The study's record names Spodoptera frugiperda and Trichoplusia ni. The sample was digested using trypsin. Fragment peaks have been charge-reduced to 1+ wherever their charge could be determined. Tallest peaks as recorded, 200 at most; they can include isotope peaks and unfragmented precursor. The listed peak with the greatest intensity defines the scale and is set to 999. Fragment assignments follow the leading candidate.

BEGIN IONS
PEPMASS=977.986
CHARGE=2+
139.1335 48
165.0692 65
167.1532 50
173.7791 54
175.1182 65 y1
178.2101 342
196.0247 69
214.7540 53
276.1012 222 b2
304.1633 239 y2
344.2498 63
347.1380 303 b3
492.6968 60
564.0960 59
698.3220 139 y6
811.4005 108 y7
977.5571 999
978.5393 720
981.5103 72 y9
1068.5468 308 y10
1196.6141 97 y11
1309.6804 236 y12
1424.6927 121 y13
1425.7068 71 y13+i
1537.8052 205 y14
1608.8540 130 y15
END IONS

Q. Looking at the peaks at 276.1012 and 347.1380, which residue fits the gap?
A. Subtraction gives 71.0368, which matches the residue mass of alanine (A) (71.0371).

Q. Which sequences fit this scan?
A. M[Oxidation]QAALDLQSGILHAADER (very high)

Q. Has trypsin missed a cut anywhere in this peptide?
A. No missed cleavages.

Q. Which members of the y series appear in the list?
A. y1, y2, y6, y7, y9, y10, y11, y12, y13, y14 and y15.

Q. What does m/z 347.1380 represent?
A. The identity of the m/z 347.1380 peak is b3: the first 3 residues (MQA), charge 1+.

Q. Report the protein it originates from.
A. 26S proteasome non-ATPase regulatory subunit 11 (LOC118269382, A0A2H1W556, Spodoptera frugiperda), residues 205 to 222 (other genes whose proteins hold it: 1).